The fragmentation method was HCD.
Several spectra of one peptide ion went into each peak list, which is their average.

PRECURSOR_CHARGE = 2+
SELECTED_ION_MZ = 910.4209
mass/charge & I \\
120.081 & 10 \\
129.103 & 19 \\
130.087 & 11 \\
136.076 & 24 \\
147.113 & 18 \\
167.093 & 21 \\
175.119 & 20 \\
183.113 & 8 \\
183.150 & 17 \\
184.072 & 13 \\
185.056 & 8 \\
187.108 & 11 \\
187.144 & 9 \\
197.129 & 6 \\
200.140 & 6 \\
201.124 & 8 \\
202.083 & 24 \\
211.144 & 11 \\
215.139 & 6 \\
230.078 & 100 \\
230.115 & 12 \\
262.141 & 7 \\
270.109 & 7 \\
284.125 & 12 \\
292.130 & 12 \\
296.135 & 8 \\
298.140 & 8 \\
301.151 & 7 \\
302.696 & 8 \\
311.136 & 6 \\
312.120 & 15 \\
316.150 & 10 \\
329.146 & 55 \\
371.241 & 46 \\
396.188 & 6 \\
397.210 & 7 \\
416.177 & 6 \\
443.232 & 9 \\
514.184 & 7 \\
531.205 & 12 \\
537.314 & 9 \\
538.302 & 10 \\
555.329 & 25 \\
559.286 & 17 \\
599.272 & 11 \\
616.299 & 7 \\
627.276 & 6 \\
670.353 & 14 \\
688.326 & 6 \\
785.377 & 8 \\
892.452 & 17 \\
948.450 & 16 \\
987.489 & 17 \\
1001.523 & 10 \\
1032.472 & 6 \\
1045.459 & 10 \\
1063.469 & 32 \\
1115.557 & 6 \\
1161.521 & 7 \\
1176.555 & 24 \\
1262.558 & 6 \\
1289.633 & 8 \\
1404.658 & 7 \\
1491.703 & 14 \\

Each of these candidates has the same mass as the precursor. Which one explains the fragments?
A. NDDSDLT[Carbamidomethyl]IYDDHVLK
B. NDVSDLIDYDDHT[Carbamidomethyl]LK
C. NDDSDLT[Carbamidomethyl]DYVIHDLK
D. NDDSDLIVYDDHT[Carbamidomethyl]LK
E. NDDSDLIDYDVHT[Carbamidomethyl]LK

NDVSDLIDYDDHT[Carbamidomethyl]LK, choice B.

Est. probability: 99%
Identified fragments: 230.078 (b2+), 329.146 (b3+), 1063.469 (y8+), 555.329 (y4+), 1176.555 (y9+), 202.083 (a2+), 136.076 (Y immonium), 129.103 (y1-H2O+), 147.113 (y1+), 948.450 (y7+), 312.120 (b3-NH3+), 1491.703 (y12+), 670.353 (y5+), 531.205 (b5+), 187.108 (VS internal), 130.087 (y1-NH3+), 316.150 (SDL internal), 538.302 (y4-NH3+), 1045.459 (y8-H2O+), 537.314 (y4-H2O+), 1289.633 (y10+), 298.140 (SDL-H2O internal), 785.377 (y6+), 296.135 (HT[Carbamidomethyl] internal), 301.151 (a3+), 1404.658 (y11+), 514.184 (b5-NH3+), 311.136 (b3-H2O+), 416.177 (b4+)